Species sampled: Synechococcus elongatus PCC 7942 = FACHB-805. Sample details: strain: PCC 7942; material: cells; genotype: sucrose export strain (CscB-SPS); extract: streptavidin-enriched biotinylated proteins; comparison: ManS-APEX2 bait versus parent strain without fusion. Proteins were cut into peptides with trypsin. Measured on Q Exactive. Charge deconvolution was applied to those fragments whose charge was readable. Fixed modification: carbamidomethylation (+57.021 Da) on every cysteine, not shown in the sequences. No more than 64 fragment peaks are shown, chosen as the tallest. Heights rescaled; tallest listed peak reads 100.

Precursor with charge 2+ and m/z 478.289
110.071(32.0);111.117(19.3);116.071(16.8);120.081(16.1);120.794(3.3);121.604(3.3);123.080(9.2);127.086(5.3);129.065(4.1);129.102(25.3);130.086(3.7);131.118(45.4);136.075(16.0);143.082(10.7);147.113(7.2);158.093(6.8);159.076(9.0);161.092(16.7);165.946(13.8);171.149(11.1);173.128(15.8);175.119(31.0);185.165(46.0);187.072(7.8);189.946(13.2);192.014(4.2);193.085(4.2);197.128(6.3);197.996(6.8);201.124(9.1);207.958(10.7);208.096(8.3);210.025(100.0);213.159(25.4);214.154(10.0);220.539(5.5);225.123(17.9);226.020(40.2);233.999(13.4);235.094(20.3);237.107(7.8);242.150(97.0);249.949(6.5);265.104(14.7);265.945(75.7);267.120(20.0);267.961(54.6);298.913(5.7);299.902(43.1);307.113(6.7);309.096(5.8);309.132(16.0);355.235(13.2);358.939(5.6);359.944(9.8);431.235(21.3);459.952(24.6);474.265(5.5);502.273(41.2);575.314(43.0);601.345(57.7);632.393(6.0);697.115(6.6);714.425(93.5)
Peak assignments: 175.12 y1 +R; 431.24 y4 +GAQ; 502.27 y5 +A; 601.35 y6 +V; 714.43 y7 +I; 242.15 b2 +LQ; 355.24 b3 +I; 158.09 y1-NH3; 225.12 b2-NH3; 214.15 a2
Assignment: LQIVAGAQR 99%
Modified residues: none
Molecular formula: C41H74N14O12
Monoisotopic mass: 954.5611 Da
Intensity explained: 29%
Measured neutral mass: 954.563 Da
Stretches of unproven order: L1-Q2, G6-Q8